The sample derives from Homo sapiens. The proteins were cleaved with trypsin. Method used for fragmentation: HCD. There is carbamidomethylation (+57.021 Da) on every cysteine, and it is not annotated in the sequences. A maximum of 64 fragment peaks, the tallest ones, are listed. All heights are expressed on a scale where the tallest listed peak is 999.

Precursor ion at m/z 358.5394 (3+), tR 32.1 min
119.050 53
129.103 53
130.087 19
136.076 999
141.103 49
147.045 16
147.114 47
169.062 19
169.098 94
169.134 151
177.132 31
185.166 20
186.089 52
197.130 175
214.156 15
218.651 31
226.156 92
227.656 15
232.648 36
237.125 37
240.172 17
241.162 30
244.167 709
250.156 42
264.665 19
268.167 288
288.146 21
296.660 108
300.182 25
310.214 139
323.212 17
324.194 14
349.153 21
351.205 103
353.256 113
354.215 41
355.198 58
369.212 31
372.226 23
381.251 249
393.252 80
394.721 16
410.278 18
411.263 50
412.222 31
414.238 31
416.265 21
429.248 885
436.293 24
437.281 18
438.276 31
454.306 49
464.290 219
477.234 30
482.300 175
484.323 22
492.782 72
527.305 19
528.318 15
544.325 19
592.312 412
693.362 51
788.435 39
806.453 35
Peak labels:
147.114,y1
244.167,y2
372.226,y3
429.248,y4
592.312,y5
296.660,y5^2
693.362,y6
806.453,y7
169.098,b2
268.167,b3
381.251,b4
482.300,b5
129.103,y1-18
130.087,y1-17
226.156,y2-18
354.215,y3-18
355.198,y3-17
412.222,y4-17
288.146,y5-17^2
788.435,y7-18
394.721,y7-18^2
492.782,y9-18^2
250.156,b3-18
464.290,b5-18
141.103,a2
240.172,a3
353.256,a4
454.306,a5
169.134,PV-28 internal
186.089,GQ internal
197.130,PV internal
310.214,PVL internal
349.153,YGQ internal
411.263,PVLT internal
136.076,imm(Y)
Proposed peptide: APVLTYGQPK
Probability: 0.99
Elemental formula: C50H80N12O14 | Calculated mass: 1072.5917 Da | Mass error: +4.3 ppm | Protein match: EF-hand domain-containing protein 1 (EFHC1, Q5JVL4) | Protein positions: 69-78 | Protein's organism: Homo sapiens | Observed mass: 1072.596 Da | Stretches of unproven order: A1-P2